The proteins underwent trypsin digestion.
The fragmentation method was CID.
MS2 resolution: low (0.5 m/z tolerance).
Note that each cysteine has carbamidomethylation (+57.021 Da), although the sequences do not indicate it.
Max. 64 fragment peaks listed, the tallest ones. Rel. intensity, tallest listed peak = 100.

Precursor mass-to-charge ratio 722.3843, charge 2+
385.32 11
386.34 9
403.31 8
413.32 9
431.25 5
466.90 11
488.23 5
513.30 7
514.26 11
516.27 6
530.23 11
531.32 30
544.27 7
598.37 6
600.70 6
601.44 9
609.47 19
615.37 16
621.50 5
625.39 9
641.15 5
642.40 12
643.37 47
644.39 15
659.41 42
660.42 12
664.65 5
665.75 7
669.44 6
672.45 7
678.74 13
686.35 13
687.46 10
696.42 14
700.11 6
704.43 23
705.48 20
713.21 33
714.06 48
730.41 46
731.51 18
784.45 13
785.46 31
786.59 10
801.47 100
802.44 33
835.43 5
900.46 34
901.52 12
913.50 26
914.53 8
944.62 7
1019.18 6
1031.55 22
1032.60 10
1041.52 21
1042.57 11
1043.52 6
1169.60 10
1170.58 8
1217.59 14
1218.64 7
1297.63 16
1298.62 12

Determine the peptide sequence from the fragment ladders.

Precursor neutral mass is 1442.754 Da (m/z 722.3843, charge state 2+).

We read the y series from the C-terminus, starting from water plus a proton (19.018):
y? 403.31: +384.29 = an unassigned stretch
y? 531.32: +128.01 = K/Q
y? 659.41: +128.09 = K/Q
y? 730.41: +71.00 = A
y? 801.47: +71.06 = A
y? 900.46: +98.99 = V
y? 1031.55: +131.09 = M
y? 1217.59: +186.04 = a gap, perhaps W, or A + D, or E + G, or S + V
MH+ minus the last y ion: 226.17 = a gap, perhaps E + P, or L/I + L/I

For the b series, read from the N-terminus and start from a proton (1.007):
b? 413.32: +412.31 = an unassigned stretch
b? 544.27: +130.95 = M
b? 643.37: +99.10 = V
b? 785.46: +142.09 = a mass that would fit A + A
b? 913.50: +128.04 = K/Q
b? 1041.52: +128.02 = K/Q
b? 1169.60: +128.08 = K/Q
b? 1297.63: +128.03 = K/Q
The whole peptide (MH+ - H2O) lies 128.12 above the last b ion, matching K/Q

Putting the steps together: [226.17][186.04]MVAA(K/Q)(K/Q)(K/Q)(K/Q)(K/Q). This is not a full sequence.

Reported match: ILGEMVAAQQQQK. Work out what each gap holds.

The gap of 226.17 is IL, calculated 226.168.
The gap of 186.04 is GE, calculated 186.064.
Calculated mass 1442.755 Da; observed 1442.754 Da.

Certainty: 0.99
What each peak is:
  403.31 y3
  531.32 y4
  659.41 y5
  730.41 y6
  801.47 y7
  900.46 y8
  1031.55 y9
  1217.59 y11
  609.47 y11++
  413.32 b4
  544.27 b5
  643.37 b6
  785.46 b8
  913.50 b9
  1041.52 b10
  1169.60 b11
  1297.63 b12
  513.30 y4-H2O
  514.26 y4-NH3
  642.40 y5-NH3
  784.45 y7-NH3
  625.39 b6-H2O
  696.42 b7-H2O
  615.37 a6
  385.32 a4 or y3-H2O
  713.21 p-H2O++
  644.39 b6 isotope
  660.42 y5 isotope
  731.51 y6 isotope
  786.59 b8 isotope
  802.44 y7 isotope
  901.52 y8 isotope
  914.53 b9 isotope
  1032.60 y9 isotope
  1042.57 b10 isotope
  1170.58 b11 isotope
  1218.64 y11 isotope
  1298.62 b12 isotope